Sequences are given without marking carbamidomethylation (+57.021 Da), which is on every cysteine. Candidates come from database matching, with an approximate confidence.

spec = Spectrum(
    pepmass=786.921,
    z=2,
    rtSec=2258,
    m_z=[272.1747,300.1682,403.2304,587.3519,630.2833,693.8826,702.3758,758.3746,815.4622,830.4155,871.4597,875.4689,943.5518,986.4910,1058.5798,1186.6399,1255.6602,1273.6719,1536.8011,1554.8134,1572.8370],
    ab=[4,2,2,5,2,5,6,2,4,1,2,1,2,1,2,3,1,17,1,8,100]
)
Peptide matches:
1) WLSQDKLDAIVER (99%)
Formula: C70H113N19O22
From protein: Malate dehydrogenase (mdh, B8GVT2)
Protein positions: 202-214
Species: Caulobacter vibrioides
Order taken from the database: A9-I10, V11-R13
Fragment ions:
272.1747 → a2
300.1682 → b2
403.2304 → y3
587.3519 → y5
630.2833 → b5
693.8826 → y12^2
702.3758 → y6
758.3746 → b6
815.4622 → y7
871.4597 → b7
943.5518 → y8
986.4910 → b8
1058.5798 → y9
1186.6399 → y10
1255.6602 → y11-H2O
1273.6719 → y11
1572.8370 → parent

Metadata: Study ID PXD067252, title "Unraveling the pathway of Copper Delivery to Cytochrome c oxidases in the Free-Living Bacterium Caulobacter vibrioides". Sample from Caulobacter vibrioides NA1000. Sample details: strain: NA1000; material: whole cells. The protein sample was treated with trypsin for digestion. Acquisition was done on timsTOF Pro.